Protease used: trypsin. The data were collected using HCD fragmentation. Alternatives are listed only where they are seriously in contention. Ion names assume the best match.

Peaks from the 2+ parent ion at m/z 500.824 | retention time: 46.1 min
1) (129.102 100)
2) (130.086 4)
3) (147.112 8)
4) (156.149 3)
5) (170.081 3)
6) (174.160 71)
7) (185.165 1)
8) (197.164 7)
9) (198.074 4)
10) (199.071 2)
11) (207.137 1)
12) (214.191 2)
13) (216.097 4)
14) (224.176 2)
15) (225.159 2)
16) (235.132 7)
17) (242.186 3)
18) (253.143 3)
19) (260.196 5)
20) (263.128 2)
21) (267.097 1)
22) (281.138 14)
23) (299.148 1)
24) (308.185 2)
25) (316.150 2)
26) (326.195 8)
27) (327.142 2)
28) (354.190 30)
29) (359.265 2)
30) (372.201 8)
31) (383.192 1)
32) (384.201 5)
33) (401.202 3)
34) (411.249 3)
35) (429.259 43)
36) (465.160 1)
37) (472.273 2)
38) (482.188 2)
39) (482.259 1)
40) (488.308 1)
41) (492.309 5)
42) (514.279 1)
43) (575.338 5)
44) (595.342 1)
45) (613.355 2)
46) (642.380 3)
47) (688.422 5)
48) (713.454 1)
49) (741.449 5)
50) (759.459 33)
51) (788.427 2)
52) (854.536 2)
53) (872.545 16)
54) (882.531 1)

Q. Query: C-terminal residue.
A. K, that is, lysine.

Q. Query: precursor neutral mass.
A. It is 999.633 Da, since (m/z − 1.00728) × 2 gives that value.

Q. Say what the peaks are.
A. 129.102 y1-H2O | 130.086 y1-NH3 | 147.112 y1 | 214.191 a2 | 224.176 b2-H2O | 225.159 b2-NH3 | 242.186 b2 | 260.196 y2 | 316.150 internal SEV | 359.265 y3 | 401.202 internal ALSE | 488.308 y4 | 492.309 precursor-NH3²⁺ | 575.338 y5 | 642.380 b6 | 688.422 y6 | 713.454 a7 | 741.449 b7 | 759.459 y7 | 854.536 b8 | 872.545 y8

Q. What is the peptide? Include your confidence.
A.
- KIALSEVLK 99%

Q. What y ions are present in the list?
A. y1, y2, y3, y4, y5, y6, y7 and y8.